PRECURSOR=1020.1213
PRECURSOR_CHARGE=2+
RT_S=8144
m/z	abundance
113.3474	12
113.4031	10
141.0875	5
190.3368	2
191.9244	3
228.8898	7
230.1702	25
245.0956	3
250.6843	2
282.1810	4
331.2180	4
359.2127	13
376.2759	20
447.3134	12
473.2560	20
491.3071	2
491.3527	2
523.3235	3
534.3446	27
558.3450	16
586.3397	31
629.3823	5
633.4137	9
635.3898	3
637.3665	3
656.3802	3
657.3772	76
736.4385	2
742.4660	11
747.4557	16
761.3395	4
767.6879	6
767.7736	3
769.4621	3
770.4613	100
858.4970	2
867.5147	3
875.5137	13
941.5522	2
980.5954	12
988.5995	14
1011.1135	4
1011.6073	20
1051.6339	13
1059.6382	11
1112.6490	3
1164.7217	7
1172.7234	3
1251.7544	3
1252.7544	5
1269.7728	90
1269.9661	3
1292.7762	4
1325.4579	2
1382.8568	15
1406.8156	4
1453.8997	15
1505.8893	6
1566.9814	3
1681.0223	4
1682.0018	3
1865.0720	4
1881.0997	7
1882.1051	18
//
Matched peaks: 376.2759 [y1 +K[TMT6plex]] | 447.3134 [y2 +A] | 534.3446 [y3 +S] | 633.4137 [y4 +V] | 747.4557 [y5 +N] | 875.5137 [y6 +Q] | 988.5995 [y7 +L] | 1059.6382 [y8 +A] | 1172.7234 [y9 +L] | 1269.7728 [y10 +P] | 635.3898 [y10++] | 1382.8568 [y11 +L] | 1453.8997 [y12 +A] | 1566.9814 [y13 +I] | 1681.0223 [y14 +N] | 359.2127 [b1 +[TMT6plex]-E] | 473.2560 [b2 +N] | 586.3397 [b3 +I] | 657.3772 [b4 +A] | 770.4613 [b5 +L] | 867.5147 [b6 +P] | 980.5954 [b7 +L] | 1051.6339 [b8 +A] | 1164.7217 [b9 +L] | 1292.7762 [b10 +Q] | 1406.8156 [b11 +N] | 1505.8893 [b12 +V] | 1251.7544 [y10-H2O] | 1252.7544 [y10-NH3] | 331.2180 [a1] | 558.3450 [a3] | 629.3823 [a4] | 742.4660 [a5] | 1011.1135 [precursor-H2O++] | 1011.6073 [precursor-NH3++] | 282.1810 [int ALP] | 523.3235 [int PLALQ] | 637.3665 [int PLALQN] | 230.1702 [intact tag]
Putative peptide: [TMT6plex]-ENIALPLALQNVSAK[TMT6plex] (confidence 0.99)
Modifications: a TMT 6/10/11-plex tag on the N-terminus and a TMT 6/10/11-plex tag on K15 | Calculated mass: 2038.2192 Da | Mass error: +4.3 ppm | Share of listed intensity explained: 85% | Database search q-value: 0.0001

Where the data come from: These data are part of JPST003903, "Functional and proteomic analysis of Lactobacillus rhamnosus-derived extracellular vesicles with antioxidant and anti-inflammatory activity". Sample from Lacticaseibacillus rhamnosus. Recorded for this sample: strain: BS-Pro-8 (KCTC 15876BP); material: bacterial vesicles (extracellular vesicles and cell-derived vesicles, pooled); method: TMT 6-plex, nano-LC C18, Orbitrap Exploris 480; tmt channels: extracellular vesicles and cell-derived vesicles. The proteins were cleaved with trypsin. Method used for fragmentation: HCD.